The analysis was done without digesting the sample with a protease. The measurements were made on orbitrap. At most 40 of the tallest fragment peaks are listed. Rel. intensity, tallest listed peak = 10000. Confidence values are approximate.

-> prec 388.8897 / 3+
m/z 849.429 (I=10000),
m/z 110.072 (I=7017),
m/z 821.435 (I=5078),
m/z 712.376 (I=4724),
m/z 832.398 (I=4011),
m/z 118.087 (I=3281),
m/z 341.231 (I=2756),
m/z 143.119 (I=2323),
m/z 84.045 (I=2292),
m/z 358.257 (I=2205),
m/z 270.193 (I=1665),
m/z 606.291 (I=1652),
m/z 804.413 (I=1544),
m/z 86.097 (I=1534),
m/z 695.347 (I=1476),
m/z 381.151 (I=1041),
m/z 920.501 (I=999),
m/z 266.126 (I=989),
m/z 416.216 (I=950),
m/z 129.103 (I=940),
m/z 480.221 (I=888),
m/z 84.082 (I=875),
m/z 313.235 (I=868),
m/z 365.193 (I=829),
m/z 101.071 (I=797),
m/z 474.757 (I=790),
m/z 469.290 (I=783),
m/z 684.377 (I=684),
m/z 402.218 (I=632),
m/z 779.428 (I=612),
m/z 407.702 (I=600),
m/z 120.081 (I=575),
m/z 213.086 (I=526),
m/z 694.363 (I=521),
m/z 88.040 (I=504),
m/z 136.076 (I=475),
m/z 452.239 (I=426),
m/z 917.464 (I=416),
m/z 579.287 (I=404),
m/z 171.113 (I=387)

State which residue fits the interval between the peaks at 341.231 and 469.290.
The residue matching the gap of 128.059 is glutamine (Q), residue mass 128.059.

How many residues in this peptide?
It has 11 residues.

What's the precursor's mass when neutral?
Neutral mass: 1163.647 Da; formula: (m/z − 1.00728) × 3.

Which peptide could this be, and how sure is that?
RLAQDGAHVVV
Confidence: 99%

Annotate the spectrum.
ion	m/z
y1	118.087
b2	270.193
b3	341.231
b4	469.290
b7	712.376
b8	849.429
b9^2+	474.757
b7-18	694.363
b7-17	695.347
b8-18^2+	416.216
a3	313.235
a7	684.377
a8	821.435
internal GAH	266.126
internal GAHV	365.193
internal DGAH	381.151
Q-17 immonium	84.045
L/I immonium	86.097
D immonium	88.040
Q immonium	101.071
H immonium	110.072

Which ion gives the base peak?
The ion at m/z 849.429 is b8, corresponding to the first 8 residues (RLAQDGAH), charge 1+.

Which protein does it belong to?
Putative dehydrogenase/reductase SDR family member 4-like 1 (DHRS4L1, P0CG22), residues 51 to 61; it is shared, with other genes numbering 1.

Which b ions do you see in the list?
b2, b3, b4, b7, b8 and b9.